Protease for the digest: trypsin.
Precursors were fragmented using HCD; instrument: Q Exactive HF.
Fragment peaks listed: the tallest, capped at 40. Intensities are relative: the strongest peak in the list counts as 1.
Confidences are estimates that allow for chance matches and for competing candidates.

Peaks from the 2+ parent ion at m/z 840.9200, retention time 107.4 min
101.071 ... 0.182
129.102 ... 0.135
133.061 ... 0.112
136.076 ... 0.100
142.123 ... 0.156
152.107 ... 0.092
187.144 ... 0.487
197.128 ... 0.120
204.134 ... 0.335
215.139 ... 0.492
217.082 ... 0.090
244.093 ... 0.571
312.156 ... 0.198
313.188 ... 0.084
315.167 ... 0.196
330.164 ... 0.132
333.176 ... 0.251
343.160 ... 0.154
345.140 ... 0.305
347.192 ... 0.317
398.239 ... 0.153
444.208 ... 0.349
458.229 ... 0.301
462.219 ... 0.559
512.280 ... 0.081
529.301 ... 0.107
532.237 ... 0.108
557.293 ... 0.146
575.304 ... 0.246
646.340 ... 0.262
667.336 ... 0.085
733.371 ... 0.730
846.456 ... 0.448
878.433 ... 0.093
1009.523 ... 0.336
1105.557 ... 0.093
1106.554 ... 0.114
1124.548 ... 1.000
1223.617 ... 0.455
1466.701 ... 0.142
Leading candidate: LTDQVDYLSAIEEGK
Match probability: 0.99
Runners-up: none
Elemental formula: C73H117N17O28; Precursor mass error: +0.0 ppm; Share of listed intensity explained: 86%; Backbone bonds with an ion: 12 of 14; Neutral mass: 1679.825 Da
Fragment matches: {"204.134": "y2", "333.176": "y3", "462.219": "y4", "575.304": "y5", "646.340": "y6", "733.371": "y7", "846.456": "y8", "1009.523": "y9", "1124.548": "y10", "1223.617": "y11", "1466.701": "y13", "215.139": "b2", "330.164": "b3", "458.229": "b4", "557.293": "b5", "129.102": "y1-H2O", "315.167": "y3-H2O", "444.208": "y4-H2O", "667.336": "y12-H2O 2+", "197.128": "b2-H2O", "312.156": "b3-H2O", "187.144": "a2", "529.301": "a5", "217.082": "internal-TD", "244.093": "internal-DQ", "343.160": "internal-DQV", "345.140": "internal-TDQ", "101.071": "immonium Q", "136.076": "immonium Y"}